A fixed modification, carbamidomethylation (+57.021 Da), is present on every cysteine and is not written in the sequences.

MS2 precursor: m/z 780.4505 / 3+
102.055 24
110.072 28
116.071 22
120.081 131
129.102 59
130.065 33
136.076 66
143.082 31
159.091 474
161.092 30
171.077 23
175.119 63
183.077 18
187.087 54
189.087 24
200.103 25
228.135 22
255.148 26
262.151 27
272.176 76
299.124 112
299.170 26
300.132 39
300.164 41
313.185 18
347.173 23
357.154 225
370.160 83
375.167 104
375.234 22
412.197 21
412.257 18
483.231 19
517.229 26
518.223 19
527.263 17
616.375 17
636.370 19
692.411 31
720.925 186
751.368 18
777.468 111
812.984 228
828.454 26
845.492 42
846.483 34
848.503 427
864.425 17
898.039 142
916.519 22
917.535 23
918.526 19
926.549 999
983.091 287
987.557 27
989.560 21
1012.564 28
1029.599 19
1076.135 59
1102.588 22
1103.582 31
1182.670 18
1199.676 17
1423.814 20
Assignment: STWLGVAALGLAAVALGTVAWRR, probability 0.99
Modified residues: none | Chemical formula: C108H175N31O27 | Monoisotopic mass: 2338.3274 Da | Error: +1.0 ppm | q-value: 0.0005
Annotation: 175.119 is y1, 1029.599 is y9, 692.411 is y13 2+, 720.925 is y14 2+, 777.468 is y15 2+, 812.984 is y16 2+, 848.503 is y17 2+, 898.039 is y18 2+, 926.549 is y19 2+, 983.091 is y20 2+, 1076.135 is y21 2+, 189.087 is b2, 375.167 is b3, 828.454 is y7-NH3, 1012.564 is y9-NH3, 1182.670 is y11-NH3, 1423.814 is y14-NH3, 171.077 is b2-H2O, 357.154 is b3-H2O, 527.263 is b5-H2O, 161.092 is a2, 347.173 is a3, 143.082 is int. AA, 228.135 is int. GVA, 299.170 is int. GVAA, 313.185 is int. AALG, 159.091 is imm(W)

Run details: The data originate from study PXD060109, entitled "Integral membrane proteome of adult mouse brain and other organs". The sample was taken from Mus musculus. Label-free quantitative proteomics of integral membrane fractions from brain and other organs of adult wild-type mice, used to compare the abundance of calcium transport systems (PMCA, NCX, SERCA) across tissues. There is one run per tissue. Recorded for this sample: genotype: wild type; material: intestine; extract: integral membrane fraction (carbonate-extracted); time: adult. Proteins were proteolysed with trypsin.